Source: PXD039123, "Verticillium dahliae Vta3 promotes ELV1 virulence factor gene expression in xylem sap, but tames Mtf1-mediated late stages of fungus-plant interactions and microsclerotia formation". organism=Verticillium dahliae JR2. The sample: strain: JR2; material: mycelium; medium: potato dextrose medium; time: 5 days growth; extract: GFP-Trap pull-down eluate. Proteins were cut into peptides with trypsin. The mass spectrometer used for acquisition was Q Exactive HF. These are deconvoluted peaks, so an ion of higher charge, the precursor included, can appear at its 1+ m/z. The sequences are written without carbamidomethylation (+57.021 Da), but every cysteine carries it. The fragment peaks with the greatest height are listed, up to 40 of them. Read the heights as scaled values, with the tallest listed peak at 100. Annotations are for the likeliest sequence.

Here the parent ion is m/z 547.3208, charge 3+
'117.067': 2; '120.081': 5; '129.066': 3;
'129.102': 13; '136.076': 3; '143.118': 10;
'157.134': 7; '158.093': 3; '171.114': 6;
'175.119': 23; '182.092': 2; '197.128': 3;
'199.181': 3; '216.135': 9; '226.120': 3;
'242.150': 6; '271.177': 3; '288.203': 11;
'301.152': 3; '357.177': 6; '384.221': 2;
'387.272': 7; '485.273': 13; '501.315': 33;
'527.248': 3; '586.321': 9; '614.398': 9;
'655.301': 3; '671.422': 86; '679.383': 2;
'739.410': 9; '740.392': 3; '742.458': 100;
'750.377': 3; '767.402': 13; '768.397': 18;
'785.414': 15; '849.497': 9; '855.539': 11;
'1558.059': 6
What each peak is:
- int(AG), 129.066
- int(GI-CO), 143.118
- y1-NH3, 158.093
- int(GI), 171.114
- y1, 175.119
- b2-H2O, 182.092
- int(AGI), 242.150
- y2-NH3, 271.177
- y2, 288.203
- b3, 301.152
- int(DAGI), 357.177
- int(GLNV), 384.221
- y3, 387.272
- b10^2, 485.273
- y4, 501.315
- b5-NH3, 527.248
- y5, 614.398
- b7-NH3, 655.301
- y6, 671.422
- y7, 742.458
- b8-H2O, 767.402
- b8-NH3, 768.397
- b8, 785.414
- y8, 855.539
Sequence: QATKDAGIIAGLNVLR
P(correct): 50%
Other contenders: QATKDAGLIAGLNVLR (prob. 50%)